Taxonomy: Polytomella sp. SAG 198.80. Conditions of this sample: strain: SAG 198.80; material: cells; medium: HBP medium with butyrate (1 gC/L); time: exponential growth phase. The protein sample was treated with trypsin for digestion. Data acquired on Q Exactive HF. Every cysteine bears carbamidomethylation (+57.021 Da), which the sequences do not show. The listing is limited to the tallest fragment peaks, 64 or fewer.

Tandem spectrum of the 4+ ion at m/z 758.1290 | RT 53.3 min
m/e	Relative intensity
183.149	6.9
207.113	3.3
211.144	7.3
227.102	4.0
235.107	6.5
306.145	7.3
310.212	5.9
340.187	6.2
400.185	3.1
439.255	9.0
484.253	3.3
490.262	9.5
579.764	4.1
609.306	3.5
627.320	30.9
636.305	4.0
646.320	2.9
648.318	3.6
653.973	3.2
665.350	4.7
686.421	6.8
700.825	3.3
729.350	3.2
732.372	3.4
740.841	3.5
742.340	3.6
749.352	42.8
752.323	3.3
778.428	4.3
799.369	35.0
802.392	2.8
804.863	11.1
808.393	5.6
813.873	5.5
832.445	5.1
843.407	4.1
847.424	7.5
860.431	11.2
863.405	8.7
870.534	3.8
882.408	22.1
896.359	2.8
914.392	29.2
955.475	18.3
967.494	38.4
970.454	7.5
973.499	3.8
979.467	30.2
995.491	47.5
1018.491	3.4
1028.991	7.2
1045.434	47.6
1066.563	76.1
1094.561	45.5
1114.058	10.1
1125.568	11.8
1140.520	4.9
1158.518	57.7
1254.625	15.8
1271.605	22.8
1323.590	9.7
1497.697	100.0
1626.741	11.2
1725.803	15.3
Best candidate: unidentified
Precursor neutral mass: 3028.487 Da